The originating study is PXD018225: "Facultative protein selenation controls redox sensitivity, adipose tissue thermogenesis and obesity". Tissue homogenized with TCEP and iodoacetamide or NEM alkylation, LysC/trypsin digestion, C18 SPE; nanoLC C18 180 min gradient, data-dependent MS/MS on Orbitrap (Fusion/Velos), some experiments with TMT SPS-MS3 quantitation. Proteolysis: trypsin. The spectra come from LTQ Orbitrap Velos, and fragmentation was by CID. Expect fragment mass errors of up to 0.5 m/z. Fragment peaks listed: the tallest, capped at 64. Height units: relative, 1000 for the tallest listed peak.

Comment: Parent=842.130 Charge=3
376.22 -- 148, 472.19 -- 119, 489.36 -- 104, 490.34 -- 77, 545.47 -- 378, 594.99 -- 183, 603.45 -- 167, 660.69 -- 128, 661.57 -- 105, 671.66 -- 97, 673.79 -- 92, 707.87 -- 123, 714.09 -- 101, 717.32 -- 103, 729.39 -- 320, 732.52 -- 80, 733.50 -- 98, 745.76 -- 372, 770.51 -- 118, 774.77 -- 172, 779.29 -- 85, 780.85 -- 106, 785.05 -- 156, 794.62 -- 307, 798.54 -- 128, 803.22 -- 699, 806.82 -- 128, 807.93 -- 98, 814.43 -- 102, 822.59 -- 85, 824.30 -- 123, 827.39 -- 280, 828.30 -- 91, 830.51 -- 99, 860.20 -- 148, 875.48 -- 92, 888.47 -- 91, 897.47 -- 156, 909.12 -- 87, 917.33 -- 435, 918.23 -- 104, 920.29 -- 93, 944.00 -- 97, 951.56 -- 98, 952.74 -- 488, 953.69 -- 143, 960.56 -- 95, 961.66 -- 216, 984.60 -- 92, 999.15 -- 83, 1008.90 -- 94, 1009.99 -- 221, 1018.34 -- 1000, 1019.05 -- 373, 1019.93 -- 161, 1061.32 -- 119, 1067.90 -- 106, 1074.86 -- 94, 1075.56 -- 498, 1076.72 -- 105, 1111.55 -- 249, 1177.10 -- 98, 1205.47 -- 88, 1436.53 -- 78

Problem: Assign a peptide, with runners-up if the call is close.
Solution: {"TAMSVMADLGDLMVK[TMT6plex]ENLK[TMT6plex]": "99%"}

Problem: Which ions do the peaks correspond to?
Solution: y1 +K[TMT6plex] (376.22) | y2 +L (489.36) | y4 +EN (732.52) | y5++ +K[TMT6plex] (545.47) | y9++ (774.77) | y10++ +G (803.22) | y12++ +DL (917.33) | y13++ +A (952.74) | y14++ +M (1018.34) | y15++ +V (1067.90) | y16++ +S (1111.55) | y17++ +M (1177.10) | y17+++ (785.05) | b9 (920.29) | b12 +GDL (1205.47) | b16++ (961.66) | b5-H2O or y2-NH3 (472.19) | y3 or b12++ (603.45)

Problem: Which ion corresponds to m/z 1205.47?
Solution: What appears at m/z 1205.47 is b12, namely the first 12 residues (TAMSVMADLGDL), charge 1+.

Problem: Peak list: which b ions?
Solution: b9, b12 and b16.

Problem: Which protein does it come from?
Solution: 1-acyl-sn-glycerol-3-phosphate acyltransferase beta (Agpat2, Q8K3K7), residues 148 to 166.

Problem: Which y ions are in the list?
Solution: y1, y2, y4, y5, y9, y10, y12, y13, y14, y15, y16 and y17.